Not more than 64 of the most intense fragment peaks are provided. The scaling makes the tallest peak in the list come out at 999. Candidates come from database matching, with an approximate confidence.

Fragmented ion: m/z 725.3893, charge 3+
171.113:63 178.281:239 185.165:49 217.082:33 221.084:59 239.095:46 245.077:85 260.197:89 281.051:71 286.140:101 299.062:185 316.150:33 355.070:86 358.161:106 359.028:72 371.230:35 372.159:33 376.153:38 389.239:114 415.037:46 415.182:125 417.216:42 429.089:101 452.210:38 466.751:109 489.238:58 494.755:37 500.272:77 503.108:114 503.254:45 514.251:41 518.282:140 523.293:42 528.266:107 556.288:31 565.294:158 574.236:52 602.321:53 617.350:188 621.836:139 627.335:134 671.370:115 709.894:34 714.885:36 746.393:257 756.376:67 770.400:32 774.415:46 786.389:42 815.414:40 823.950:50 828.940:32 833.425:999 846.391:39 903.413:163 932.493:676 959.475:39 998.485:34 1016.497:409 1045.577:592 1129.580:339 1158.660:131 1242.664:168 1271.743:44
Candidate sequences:
* GIDELVEM(+15.99)ILLVSEVEELK | 99%
Mods: oxidation on M8 | Elemental formula: C96H164N20O34S | Precursor mass error: +1.0 ppm | Intensity explained: 75% | Bond coverage: 16 of 18 | Source protein: Translation initiation factor IF-2 (infB, P17889) | Observed mass: 2173.146 Da | Order taken from the database: G1-I2, L18-K19
Interpreted peaks:
171.113 63 b2
178.281 239 ?
185.165 49 ?
217.082 33 int. SE
221.084 59 ?
239.095 46 ?
245.077 85 int. DE
260.197 89 y2
281.051 71 ?
286.140 101 b3
299.062 185 ?
316.150 33 int. VSE
355.070 86 ?
358.161 106 int. IDE
359.028 72 ?
371.230 35 y3-18
372.159 33 ?
376.153 38 int. VEM(+15.99)
389.239 114 y3
415.037 46 ?
415.182 125 b4
417.216 42 y7^2
429.089 101 ?
452.210 38 ?
466.751 109 y8^2
489.238 58 int. LVEM(+15.99)
494.755 37 ?
500.272 77 y4-18
503.108 114 ?
503.254 45 int. EM(+15.99)IL
514.251 41 ?
518.282 140 y4
523.293 42 y9^2
528.266 107 b5
556.288 31 ?
565.294 158 ?
574.236 52 ?
602.321 53 ?
617.350 188 y5
621.836 139 ?
627.335 134 b6
671.370 115 ?
709.894 34 y12^2
714.885 36 ?
746.393 257 y6
756.376 67 b7
770.400 32 ?
774.415 46 y13^2
786.389 42 ?
815.414 40 y7-18
823.950 50 y14^2
828.940 32 ?
833.425 999 y7
846.391 39 ?
903.413 163 b8
932.493 676 y8
959.475 39 ?
998.485 34 b9-18
1016.497 409 b9
1045.577 592 y9
1129.580 339 b10
1158.660 131 y10
1242.664 168 b11
1271.743 44 y11

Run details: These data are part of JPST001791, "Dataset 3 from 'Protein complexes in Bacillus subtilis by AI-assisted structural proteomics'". Source organism: Bacillus subtilis subsp. subtilis str. 168. Experimental condition: strain: 168; material: cells, soluble proteome; treatment: in-cell crosslinking with DSSO; extract: crosslinked peptides enriched by cation exchange and size exclusion chromatography. Proteins were cut into peptides with trypsin. Instrument | Orbitrap Fusion Lumos.